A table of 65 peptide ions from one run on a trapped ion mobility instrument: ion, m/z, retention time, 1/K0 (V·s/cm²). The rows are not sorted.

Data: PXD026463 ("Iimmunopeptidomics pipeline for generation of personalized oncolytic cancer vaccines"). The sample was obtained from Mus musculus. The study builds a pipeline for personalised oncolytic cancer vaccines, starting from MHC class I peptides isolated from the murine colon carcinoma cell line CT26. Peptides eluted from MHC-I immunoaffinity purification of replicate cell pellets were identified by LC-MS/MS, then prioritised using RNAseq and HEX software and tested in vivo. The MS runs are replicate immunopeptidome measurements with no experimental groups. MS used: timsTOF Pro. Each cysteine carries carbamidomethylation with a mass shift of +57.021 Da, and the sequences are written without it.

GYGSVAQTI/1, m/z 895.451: 17.6 min, 1/K0 1.140
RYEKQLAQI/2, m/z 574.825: 11.9 min, 1/K0 0.953
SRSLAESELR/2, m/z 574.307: 10.4 min, 1/K0 0.941
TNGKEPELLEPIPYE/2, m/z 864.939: 23.3 min, 1/K0 1.110
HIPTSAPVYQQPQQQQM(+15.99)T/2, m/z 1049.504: 14.6 min, 1/K0 1.198
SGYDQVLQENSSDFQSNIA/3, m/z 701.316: 23.7 min, 1/K0 0.895
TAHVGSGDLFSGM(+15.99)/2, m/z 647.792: 17.3 min, 1/K0 0.954
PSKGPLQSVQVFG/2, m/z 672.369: 20.9 min, 1/K0 1.050
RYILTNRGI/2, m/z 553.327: 13.4 min, 1/K0 0.912
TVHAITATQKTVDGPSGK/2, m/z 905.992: 10.2 min, 1/K0 1.231
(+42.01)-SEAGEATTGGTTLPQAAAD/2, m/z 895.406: 21.2 min, 1/K0 1.168
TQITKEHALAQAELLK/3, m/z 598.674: 15.0 min, 1/K0 0.901
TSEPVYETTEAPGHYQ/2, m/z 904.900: 15.2 min, 1/K0 1.119
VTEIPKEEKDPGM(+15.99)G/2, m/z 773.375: 15.6 min, 1/K0 1.053
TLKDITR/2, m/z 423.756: 1.3 min, 1/K0 0.789
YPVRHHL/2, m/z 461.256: 10.9 min, 1/K0 0.857
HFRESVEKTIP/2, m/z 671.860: 12.2 min, 1/K0 0.998
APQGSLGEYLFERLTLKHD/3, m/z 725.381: 25.1 min, 1/K0 0.960
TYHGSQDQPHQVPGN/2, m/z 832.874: 9.2 min, 1/K0 1.077
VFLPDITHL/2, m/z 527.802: 27.1 min, 1/K0 0.898
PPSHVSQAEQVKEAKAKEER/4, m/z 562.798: 9.6 min, 1/K0 0.878
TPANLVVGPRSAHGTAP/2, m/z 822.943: 13.5 min, 1/K0 1.090
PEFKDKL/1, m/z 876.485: 14.0 min, 1/K0 1.022
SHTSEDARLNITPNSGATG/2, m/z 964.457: 13.3 min, 1/K0 1.161
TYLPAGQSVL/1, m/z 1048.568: 22.9 min, 1/K0 1.008
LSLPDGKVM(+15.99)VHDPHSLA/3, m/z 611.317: 17.0 min, 1/K0 0.932
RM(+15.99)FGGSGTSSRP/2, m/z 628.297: 3.4 min, 1/K0 0.924
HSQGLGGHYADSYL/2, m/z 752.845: 16.3 min, 1/K0 1.035
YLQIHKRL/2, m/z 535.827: 11.2 min, 1/K0 0.915
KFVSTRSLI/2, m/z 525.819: 14.7 min, 1/K0 0.899
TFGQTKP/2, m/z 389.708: 6.2 min, 1/K0 0.745
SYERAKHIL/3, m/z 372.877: 9.5 min, 1/K0 0.754
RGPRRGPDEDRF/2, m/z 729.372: 0.7 min, 1/K0 0.961
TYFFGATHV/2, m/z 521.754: 20.3 min, 1/K0 0.874
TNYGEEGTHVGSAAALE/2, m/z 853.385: 15.4 min, 1/K0 1.083
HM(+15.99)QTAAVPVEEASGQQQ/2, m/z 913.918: 12.9 min, 1/K0 1.134
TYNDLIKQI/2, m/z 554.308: 20.8 min, 1/K0 0.905
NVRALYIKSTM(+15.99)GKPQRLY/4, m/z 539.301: 13.7 min, 1/K0 0.847
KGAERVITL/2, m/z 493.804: 12.6 min, 1/K0 0.862
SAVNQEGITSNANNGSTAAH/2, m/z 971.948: 11.6 min, 1/K0 1.194
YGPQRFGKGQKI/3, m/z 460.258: 10.0 min, 1/K0 0.791
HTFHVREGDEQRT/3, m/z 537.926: 3.5 min, 1/K0 0.827
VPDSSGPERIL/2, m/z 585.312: 16.8 min, 1/K0 0.904
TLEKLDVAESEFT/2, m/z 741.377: 21.2 min, 1/K0 1.012
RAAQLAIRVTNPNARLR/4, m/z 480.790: 13.0 min, 1/K0 0.853
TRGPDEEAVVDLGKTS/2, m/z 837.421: 15.8 min, 1/K0 1.096
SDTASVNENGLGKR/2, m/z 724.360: 10.4 min, 1/K0 1.044
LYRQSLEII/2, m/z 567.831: 21.0 min, 1/K0 0.922
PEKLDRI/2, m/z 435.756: 11.2 min, 1/K0 0.813
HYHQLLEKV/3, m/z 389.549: 11.4 min, 1/K0 0.790
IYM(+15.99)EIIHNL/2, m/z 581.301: 20.7 min, 1/K0 0.919
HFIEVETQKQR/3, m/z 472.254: 10.3 min, 1/K0 0.838
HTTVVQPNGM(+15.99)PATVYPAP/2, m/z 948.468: 17.4 min, 1/K0 1.129
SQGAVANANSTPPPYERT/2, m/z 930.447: 12.9 min, 1/K0 1.135
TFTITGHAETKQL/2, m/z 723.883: 14.7 min, 1/K0 1.049
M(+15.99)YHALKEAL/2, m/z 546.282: 12.1 min, 1/K0 0.940
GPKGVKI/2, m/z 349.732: 4.0 min, 1/K0 0.720
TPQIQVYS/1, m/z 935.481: 15.7 min, 1/K0 1.113
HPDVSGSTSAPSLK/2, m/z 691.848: 11.5 min, 1/K0 0.999
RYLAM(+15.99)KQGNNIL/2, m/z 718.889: 13.0 min, 1/K0 1.032
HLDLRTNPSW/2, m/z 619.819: 17.5 min, 1/K0 0.944
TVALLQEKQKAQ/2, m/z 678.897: 11.5 min, 1/K0 1.053
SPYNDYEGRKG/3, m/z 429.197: 9.0 min, 1/K0 0.757
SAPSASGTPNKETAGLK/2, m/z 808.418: 10.1 min, 1/K0 1.135
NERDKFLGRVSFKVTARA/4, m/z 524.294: 16.3 min, 1/K0 0.826